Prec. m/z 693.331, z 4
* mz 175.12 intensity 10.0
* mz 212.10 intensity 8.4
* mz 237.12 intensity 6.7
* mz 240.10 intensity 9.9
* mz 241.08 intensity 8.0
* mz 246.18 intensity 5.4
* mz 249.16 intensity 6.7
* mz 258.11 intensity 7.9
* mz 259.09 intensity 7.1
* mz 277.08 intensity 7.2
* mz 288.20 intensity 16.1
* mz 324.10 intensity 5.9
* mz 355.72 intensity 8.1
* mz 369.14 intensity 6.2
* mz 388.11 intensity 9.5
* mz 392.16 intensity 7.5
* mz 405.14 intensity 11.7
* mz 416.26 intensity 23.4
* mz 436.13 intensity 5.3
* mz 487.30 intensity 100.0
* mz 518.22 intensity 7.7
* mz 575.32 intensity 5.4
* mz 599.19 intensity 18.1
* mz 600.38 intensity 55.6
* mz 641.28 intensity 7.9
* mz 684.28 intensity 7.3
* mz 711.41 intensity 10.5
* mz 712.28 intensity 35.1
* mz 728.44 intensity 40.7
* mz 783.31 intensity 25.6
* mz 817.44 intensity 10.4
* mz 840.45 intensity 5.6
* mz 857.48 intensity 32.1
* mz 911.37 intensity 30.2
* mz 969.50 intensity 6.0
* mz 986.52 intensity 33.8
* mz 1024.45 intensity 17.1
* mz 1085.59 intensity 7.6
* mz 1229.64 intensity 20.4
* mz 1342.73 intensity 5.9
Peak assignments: 175.12 = y1, 240.10 = int. QE-H2O, 241.08 = int. EE-H2O, 258.11 = int. QE, 259.09 = int. EE, 277.08 = int. EM[Oxidation], 288.20 = y2, 324.10 = b2, 405.14 = int. QEM[Oxidation], 416.26 = y3, 436.13 = int. C[Carbamidomethyl]M[Oxidation]Q, 487.30 = y4, 518.22 = int. IQEM[Oxidation], 599.19 = b4, 600.38 = y5, 684.28 = a5, 711.41 = y6-NH3, 712.28 = b5, 728.44 = y6, 783.31 = b6, 840.45 = y7-NH3, 857.48 = y7, 911.37 = b7, 969.50 = y8-NH3, 986.52 = y8, 1024.45 = b8, 1085.59 = y9, 1229.64 = y11, 1342.73 = y12
Best candidate: YC[Carbamidomethyl]M[Oxidation]QLAQIQEM[Oxidation]IGSVEEQLAQLR (99%)
Modifications: carbamidomethylation on C2, oxidation on M3 and oxidation on M11 | Chemical formula: C116H192N32O40S3 | Explained intensity: 87% | Bond coverage: 17 of 22 | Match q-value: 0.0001

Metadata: The biological material was derived from Mus musculus. The sample: material: neutrophils; treatment: fMLP; bait GST-Rac1-G15A; extract: GST-Rac1-G15A pull-down, high-pH reversed-phase fractions. Proteolysis: trypsin. The instrument in this experiment was Orbitrap Fusion Lumos; ions were fragmented by HCD.